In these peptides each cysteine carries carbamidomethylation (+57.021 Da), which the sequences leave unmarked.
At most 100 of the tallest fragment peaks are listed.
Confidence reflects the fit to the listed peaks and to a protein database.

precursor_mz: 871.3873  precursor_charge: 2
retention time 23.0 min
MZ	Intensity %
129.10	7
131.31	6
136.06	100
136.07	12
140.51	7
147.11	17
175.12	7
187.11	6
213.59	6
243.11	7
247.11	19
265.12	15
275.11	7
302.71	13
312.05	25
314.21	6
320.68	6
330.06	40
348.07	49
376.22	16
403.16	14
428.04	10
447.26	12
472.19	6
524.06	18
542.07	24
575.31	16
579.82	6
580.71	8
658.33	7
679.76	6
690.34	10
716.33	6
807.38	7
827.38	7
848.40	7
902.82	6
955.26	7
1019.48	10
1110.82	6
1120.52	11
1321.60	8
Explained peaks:
147.11	y1 +K
376.22	y4 +GAT
447.26	y5 +A
575.31	y7 +GA
690.34	y8 +D
1019.48	y12
1120.52	y13 +T
1321.60	y15 +NS
129.10	y1-H2O
716.33	y16-H2O^2
275.11	b2-H2O
403.16	b3-H2O
265.12	a2
136.07	Imm-Y
Best candidate: EYQNSTGNSADGAAGATK - near certain
Mods: none; Elemental formula: C69H108N22O31; Monoisotopic mass: 1740.7551 Da; Precursor error: +2.8 ppm; Bonds covered: 8 of 17; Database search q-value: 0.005; Organism: Caenorhabditis elegans; Observed mass: 1740.760 Da; Order not fixed by the main ion series: E1-Q3, N4-S5, G7-A10, G12-A13, G15-T17

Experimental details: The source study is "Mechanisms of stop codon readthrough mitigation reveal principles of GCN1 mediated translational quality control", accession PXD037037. The study's record names Caenorhabditis elegans and Homo sapiens. The digesting enzyme was trypsin. Fragment spectra were generated by HCD and measured on Q Exactive HF.